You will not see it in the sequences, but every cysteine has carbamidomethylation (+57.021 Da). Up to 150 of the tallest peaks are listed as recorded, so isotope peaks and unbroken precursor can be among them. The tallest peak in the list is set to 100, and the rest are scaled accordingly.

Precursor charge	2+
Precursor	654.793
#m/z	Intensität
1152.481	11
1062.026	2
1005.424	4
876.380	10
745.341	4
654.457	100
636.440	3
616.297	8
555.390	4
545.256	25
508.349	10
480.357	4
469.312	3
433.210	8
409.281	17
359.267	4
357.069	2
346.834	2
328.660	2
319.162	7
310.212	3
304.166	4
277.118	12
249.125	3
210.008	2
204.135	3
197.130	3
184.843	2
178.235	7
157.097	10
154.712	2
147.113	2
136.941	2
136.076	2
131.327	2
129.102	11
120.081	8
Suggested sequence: [Carbamyl]-IFEMEAPEDGK
How sure: 90%
Next best: none
Modifications: carbamylation on the N-terminus; Monoisotopic mass: 1307.5704 Da; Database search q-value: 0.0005; From protein: leucine--tRNA ligase (LOC113508534, A0A7E5X4Q3); Protein positions: 31-41; Organism: Trichoplusia ni; Residues the ladder does not order: P7-E8
Peak annotations: imm F (120.081) | a1 (129.102) | y1 (147.113) | b1 (157.097) | y2 (204.135) | int. FE-CO (249.125) | int. FE (277.118) | b2 (304.166) | y3 (319.162) | b3 (433.210) | y5 (545.256) | y6 (616.297) | y7 (745.341) | y8 (876.380) | y9 (1005.424) | y10 (1152.481)

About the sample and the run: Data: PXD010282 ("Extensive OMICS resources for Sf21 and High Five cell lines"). The study covers Spodoptera frugiperda and Trichoplusia ni. Experimental condition: strain: High Five; material: cells; extract: tryptic peptides, high pH reversed-phase prefractionated; method: MaxQuant Andromeda peak list, HCD FTMS. The proteins were cleaved with trypsin. Fragments with a clear isotope pattern were recalculated as singly charged ions.